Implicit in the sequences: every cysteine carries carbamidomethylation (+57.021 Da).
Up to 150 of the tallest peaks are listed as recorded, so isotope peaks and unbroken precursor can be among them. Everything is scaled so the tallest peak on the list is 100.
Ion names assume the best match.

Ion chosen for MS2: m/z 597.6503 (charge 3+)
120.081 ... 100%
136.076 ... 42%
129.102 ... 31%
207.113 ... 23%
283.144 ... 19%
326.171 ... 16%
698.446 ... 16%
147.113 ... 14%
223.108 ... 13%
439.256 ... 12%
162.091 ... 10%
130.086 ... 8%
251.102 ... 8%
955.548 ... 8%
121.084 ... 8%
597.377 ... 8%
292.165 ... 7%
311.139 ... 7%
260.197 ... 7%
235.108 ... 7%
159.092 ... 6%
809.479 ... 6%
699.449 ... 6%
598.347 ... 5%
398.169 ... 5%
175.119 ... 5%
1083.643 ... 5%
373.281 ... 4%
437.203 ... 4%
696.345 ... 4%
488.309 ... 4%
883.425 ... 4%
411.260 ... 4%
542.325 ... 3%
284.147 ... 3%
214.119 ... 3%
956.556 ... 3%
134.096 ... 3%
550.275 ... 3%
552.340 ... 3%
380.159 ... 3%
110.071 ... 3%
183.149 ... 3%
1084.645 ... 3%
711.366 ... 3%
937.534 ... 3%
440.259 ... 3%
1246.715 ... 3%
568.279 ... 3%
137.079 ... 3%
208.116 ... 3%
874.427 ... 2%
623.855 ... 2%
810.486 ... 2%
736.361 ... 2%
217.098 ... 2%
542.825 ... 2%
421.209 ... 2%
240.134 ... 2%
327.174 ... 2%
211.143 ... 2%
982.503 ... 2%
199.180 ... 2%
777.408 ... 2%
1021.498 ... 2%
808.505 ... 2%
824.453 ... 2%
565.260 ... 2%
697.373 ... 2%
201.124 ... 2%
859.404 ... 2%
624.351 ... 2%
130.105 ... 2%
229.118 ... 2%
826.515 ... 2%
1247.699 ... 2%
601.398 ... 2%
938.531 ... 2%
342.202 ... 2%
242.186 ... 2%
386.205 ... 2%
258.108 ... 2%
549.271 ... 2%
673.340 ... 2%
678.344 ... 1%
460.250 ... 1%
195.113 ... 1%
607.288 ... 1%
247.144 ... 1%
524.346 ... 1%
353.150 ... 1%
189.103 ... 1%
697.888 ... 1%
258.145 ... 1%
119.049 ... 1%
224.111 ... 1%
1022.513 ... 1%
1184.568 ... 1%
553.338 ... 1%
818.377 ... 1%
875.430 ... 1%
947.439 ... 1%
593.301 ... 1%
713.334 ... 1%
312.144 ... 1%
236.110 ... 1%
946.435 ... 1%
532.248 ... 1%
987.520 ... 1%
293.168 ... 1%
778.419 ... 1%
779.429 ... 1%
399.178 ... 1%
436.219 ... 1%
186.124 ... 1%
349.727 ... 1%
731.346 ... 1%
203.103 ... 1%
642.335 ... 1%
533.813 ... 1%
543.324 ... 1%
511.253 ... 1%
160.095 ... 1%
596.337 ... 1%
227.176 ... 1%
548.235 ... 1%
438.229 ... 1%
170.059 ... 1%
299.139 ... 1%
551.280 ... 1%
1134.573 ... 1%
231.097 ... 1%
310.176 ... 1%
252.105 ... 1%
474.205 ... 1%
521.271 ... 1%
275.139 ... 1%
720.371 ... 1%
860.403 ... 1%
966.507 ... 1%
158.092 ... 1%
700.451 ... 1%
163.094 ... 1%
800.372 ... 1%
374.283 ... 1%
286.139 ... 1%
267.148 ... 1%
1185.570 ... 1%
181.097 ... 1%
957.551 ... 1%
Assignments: y1 +K (147.113), y2 +I (260.197), y3 +L (373.281), y4 +D (488.309), y5 +L (601.398), y6 +P (698.446), y6^2 (349.727), y7 +Q (826.515), y8 +E (955.548), y9 +K (1083.643), y9^2 (542.325), y10 +Y (1246.715), y10^2 (623.855), b2 +FS (235.108), b3 +Y (398.169), y1-H2O (129.102), y1-NH3 (130.086), y2-H2O (242.186), y7-NH3 (809.479), y8-H2O (937.534), y9-NH3^2 (533.813), b2-H2O (217.098), b3-H2O (380.159), b7-H2O (947.439), a2 (207.113), int(PL-CO) (183.149), int(LI-CO) (199.180), int(LD-CO) (201.124), int(PL) (211.143), int(SY-CO) (223.108), int(LI) (227.176), int(LD) (229.118), int(KE-H2O) (240.134), int(SY) (251.102), int(EQ) (258.108), int(KE) (258.145), int(YF-CO) (283.144), int(YK) (292.165), int(YF) (311.139), int(PLD) (326.171), int(LDL) (342.202), int(KEQ) (386.205), int(YKE) (421.209), int(PLDL) (439.256), int(YFY) (474.205), int(YKEQ) (549.271), int(PLDLI) (552.340), int(FYKE) (568.279), imm(F) (120.081), imm(Y) (136.076), imm(F) M+1 (121.084), y1-H2O M+1 (130.105), imm(Y) M+1 (137.079), a2 M+1 (208.116), int(SY-CO) M+1 (224.111), b2 M+1 (236.110), int(SY) M+1 (252.105), int(YF-CO) M+1 (284.147), int(YK) M+1 (293.168), int(YF) M+1 (312.144), int(PLD) M+1 (327.174), y3 M+1 (374.283), int(PLDL) M+1 (440.259), y9^2 M+1 (542.825), y9^2 M+2 (543.324), y10^2 M+1 (624.351), y6 M+1 (699.449), y6 M+2 (700.451), y7-NH3 M+1 (810.486), y8-H2O M+1 (938.531), y8 M+1 (956.556), y9 M+1 (1084.645)
What it could be:
* FSYFYKEQPLDLIK (confidence 99%)
Mods: none | Formula: C88H127N17O23 | Theoretical neutral mass: 1789.9291 Da | Intensity explained: 77% | Bonds covered: 12 of 13 | Order not fixed by the main ion series: F1-S2

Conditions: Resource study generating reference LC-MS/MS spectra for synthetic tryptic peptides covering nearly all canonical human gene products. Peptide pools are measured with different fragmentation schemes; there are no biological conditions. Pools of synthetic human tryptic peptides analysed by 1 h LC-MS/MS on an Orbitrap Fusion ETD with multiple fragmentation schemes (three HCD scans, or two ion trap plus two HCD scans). The sample: run type: standard. Ion dissociation was performed by HCD. These are synthetic peptides, not a digest.